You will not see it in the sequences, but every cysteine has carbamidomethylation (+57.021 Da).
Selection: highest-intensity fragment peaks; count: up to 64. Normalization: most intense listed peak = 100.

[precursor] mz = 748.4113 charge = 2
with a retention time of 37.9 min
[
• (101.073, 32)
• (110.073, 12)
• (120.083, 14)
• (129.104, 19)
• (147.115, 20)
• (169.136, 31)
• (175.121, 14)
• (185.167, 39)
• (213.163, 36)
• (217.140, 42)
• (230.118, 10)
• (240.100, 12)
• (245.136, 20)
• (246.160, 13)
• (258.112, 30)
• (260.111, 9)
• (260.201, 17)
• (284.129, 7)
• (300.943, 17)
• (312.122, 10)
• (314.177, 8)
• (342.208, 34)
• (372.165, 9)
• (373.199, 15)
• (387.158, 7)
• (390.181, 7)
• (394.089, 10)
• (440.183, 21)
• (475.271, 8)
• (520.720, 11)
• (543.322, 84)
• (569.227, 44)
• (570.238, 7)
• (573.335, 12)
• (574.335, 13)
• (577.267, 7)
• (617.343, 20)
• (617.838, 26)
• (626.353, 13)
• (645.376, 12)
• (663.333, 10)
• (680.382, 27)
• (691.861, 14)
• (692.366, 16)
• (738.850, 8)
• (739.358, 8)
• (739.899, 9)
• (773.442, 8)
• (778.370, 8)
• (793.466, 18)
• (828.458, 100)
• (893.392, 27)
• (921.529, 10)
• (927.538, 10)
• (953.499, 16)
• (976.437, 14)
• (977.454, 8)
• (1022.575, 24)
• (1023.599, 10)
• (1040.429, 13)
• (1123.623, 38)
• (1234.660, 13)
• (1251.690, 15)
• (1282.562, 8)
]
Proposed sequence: LMQTTQLHPGELK, probability 99%
Modified residues: none; Chemical formula: C65H110N18O20S; Calculated mass: 1494.7864 Da; Explained intensity: 44%; From protein: Pyrroline-5-carboxylate reductase (proC, A0A1D2LJ51); Position in protein: 214-226; Organism: Brochothrix thermosphacta; Precursor neutral mass: 1494.808 Da; Stretches of unproven order: P9-E11
Explained peaks: {"y(5)+": 543.322, "a(2)+": 217.140, "y(10)+": 1123.623, "Q immonium": 101.073, "y(6)+": 680.382, "y(11)-NH3++": 617.838, "y(9)+": 1022.575, "y(11)-H2O++": 617.343, "b(2)+": 245.136, "y(1)+": 147.115, "y(1)-H2O+": 129.104, "y(7)+": 793.466, "y(2)+": 260.201, "y(12)++ M+1": 692.366, "b(8)+": 953.499, "b(3)+": 373.199, "y(11)+": 1251.690, "y(12)++": 691.861, "y(11)-NH3+": 1234.660, "y(11)++": 626.353, "H immonium": 110.073, "y(8)+": 921.529, "parent-NH3++": 739.899, "internal-PGE": 284.129}

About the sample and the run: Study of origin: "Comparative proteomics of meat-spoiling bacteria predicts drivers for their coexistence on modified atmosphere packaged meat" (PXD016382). Recorded for this sample: material: bacterial cells; medium: meat simulation medium; time: exponential growth phase. The protease used was trypsin. Measured on Q Exactive HF-X (HCD).